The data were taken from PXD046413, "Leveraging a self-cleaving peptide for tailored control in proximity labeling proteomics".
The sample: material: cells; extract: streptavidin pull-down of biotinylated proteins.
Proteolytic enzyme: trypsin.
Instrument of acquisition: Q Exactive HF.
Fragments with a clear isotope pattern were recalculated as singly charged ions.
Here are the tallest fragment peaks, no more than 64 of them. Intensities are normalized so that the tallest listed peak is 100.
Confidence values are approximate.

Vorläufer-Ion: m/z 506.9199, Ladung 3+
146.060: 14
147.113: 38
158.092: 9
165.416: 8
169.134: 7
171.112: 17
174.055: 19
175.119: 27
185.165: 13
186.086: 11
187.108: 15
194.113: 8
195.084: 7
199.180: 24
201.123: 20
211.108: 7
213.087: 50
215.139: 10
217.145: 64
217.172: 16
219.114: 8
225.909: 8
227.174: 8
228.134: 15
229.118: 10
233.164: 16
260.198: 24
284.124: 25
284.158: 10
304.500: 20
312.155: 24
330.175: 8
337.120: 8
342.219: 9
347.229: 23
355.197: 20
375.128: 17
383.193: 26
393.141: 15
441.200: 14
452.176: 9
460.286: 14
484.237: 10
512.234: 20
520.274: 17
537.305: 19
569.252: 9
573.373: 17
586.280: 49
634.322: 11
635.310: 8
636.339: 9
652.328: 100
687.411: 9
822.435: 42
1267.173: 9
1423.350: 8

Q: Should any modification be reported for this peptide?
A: Yes. Modification(s): oxidation to kynurenine on W11.

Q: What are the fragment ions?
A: 652.328 -> y(5), 822.435 -> y(7), 147.113 -> y(1), 383.193 -> b(4), 284.124 -> b(3), 312.155 -> internal PDV, 260.198 -> y(2), 347.229 -> y(3), 355.197 -> a(4), 512.234 -> b(5), 537.305 -> y(4), 375.128 -> internal DW[+3.9949]S-H2O, 520.274 -> y(4)-NH3, 393.141 -> internal DW[+3.9949]S, 441.200 -> internal PDVE, 634.322 -> y(5)-H2O, 484.237 -> a(5), 569.252 -> b(6), 635.310 -> y(5)-NH3

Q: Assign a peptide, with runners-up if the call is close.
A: APDVEGQGLDW[+3.9949]SLK
Probability correct: 90%